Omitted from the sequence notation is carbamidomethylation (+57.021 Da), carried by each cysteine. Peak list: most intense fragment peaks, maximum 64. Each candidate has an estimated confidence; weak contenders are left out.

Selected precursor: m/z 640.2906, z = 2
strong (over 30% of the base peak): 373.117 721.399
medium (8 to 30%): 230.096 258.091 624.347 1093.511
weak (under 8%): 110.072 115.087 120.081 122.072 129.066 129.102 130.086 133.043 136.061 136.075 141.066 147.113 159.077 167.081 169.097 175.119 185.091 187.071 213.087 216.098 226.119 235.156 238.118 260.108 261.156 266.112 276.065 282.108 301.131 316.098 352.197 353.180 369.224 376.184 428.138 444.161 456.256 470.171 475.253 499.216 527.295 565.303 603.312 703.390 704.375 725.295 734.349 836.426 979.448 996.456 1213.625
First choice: DAPCDPPASPPR
Match probability: 0.99
PTMs: only the fixed ones
Formula: C53H82N16O19S
Monoisotopic mass: 1278.5663 Da
Explained intensity: 77%
Bonds covered: 9 of 11
Ions assigned:
175.119 → y1
369.224 → y3
456.256 → y4
527.295 → y5
624.347 → y6
721.399 → y7
836.426 → y8
996.456 → y9
1093.511 → y10
187.071 → b2
352.197 → y3-17
703.390 → y7-18
704.375 → y7-17
266.112 → b3-18
159.077 → a2
167.081 → int SP-18
169.097 → int AP
185.091 → int SP
213.087 → int DP
230.096 → int PC-28
258.091 → int PC
276.065 → int CD
353.180 → int PPAS
373.117 → int PCD
470.171 → int PCDP
133.043 → immonium C(cam)

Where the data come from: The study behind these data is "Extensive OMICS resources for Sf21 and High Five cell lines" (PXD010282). Organisms in this study: Spodoptera frugiperda and Trichoplusia ni. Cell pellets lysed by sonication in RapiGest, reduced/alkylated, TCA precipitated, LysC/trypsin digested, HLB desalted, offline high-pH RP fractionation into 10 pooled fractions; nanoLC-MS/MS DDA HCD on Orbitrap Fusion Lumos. Recorded for this sample: strain: Sf21; material: cells; extract: tryptic peptides, high pH reversed-phase prefractionated; method: MaxQuant Andromeda peak list, HCD FTMS. Enzyme: trypsin. The peak lists were processed by MaxQuant, which moves fragments of known charge to their 1+ m/z.